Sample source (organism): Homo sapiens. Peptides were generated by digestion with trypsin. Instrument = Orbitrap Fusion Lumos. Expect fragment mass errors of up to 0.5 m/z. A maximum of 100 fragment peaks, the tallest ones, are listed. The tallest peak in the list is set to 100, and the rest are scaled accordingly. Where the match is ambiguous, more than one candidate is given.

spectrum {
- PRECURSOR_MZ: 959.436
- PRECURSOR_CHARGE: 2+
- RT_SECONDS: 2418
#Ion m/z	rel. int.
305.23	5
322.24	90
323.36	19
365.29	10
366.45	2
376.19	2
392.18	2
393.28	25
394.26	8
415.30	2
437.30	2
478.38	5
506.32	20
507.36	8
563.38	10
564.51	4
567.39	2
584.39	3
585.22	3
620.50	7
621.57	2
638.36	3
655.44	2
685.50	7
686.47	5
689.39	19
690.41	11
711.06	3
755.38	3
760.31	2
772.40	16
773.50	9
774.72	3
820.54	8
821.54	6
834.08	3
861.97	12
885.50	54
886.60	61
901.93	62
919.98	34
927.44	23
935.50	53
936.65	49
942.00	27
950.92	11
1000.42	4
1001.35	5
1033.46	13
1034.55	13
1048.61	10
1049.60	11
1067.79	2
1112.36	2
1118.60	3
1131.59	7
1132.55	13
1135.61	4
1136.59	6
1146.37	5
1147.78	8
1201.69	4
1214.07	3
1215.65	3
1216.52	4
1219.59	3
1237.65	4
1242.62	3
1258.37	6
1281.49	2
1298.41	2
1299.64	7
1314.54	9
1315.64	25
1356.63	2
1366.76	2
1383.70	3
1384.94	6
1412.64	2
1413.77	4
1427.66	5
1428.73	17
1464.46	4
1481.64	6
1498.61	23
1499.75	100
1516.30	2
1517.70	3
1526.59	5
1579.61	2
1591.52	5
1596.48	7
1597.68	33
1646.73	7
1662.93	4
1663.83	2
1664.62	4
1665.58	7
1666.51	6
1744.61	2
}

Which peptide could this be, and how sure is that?
[+229.1629]-YLGGS[+79.9663]MDLSTFDFR
Certainty: 0.99

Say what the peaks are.
- 322.24: y2+
- 885.50: y7+
- 935.50: b7-H3PO4+
- 393.28: b1+
- 1498.61: b12-H3PO4+
- 506.32: b2+
- 689.39: b5-H3PO4+
- 772.40: y6+
- 1033.46: b7+
- 563.38: b3+
- 365.29: a1+
- 1048.61: b8-H3PO4+
- 1314.54: y12-H3PO4+
- 773.50: y6+ M+1
- 820.54: b6-H3PO4+
- 394.26: b1+ M+1
- 507.36: b2+ M+1
- 1131.59: y9+
- 685.50: y5+
- 620.50: b4+
- 1481.64: b11+
- 821.54: b6-H3PO4+ M+1
- 478.38: a2+
- 1427.66: y13-H3PO4+
- 305.23: y2-NH3+
- 564.51: b3+ M+1
- 1000.42: y8+
- 1135.61: b9-H3PO4+
- 584.39: y4+
- 755.38: y6-NH3+
- 1118.60: a8+
- 1215.65: b9-H2O+
- 1383.70: b11-H3PO4+
- 437.30: y3+
- 1412.64: y12+
- 1281.49: y10-NH3+
- 621.57: b4+ M+1
- 567.39: y4-NH3+

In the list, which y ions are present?
y2, y3, y4, y5, y6, y7, y8, y9 and y12.

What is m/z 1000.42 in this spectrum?
Peak m/z 1000.42 -> y8+: the last 8 residues (DLSTFDFR), charge 1+.

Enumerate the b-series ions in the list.
b1, b2, b3, b4, b7 and b11.

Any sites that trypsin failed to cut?
None were missed.